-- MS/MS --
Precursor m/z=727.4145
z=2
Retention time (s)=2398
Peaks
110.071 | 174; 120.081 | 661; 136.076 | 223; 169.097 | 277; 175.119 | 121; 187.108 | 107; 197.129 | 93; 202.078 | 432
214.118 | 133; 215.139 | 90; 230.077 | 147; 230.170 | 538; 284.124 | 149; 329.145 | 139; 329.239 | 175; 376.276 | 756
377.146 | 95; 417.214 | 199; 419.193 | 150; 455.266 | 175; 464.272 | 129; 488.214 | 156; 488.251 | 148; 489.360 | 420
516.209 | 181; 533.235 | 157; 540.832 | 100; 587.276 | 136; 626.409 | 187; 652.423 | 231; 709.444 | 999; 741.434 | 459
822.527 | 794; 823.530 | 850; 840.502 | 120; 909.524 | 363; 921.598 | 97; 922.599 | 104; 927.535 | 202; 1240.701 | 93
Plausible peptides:
1) VGFDNVLGYLK(tmt) (confidence 65%)
2) VGFDNVIGYLK(tmt) (confidence 35%)
The I/L forms fit the peaks equally well.
Precursor neutral mass: 1452.814 Da
Peak assignments for the leading candidate:
ion	m/z
F immonium	120.081
Y immonium	136.076
NV internal	214.118
DN internal	230.077
intact tag	230.170
DNV internal	329.145
y1	376.276
FDN internal	377.146
b4	419.193
y2	489.360
b5-NH3	516.209
b5	533.235
y3	652.423
y4	709.444
y5	822.527
y6	921.598
y6 isotope	922.599

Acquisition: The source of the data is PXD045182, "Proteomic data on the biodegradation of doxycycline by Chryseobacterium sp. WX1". The sample was prepared from Chryseobacterium sp. P567. The sample: strain: WX1; material: cells; time: 24 h; medium: doxycycline degradation medium. The protease used was trypsin. Instrument = Orbitrap Exploris 480; fragmentation = HCD.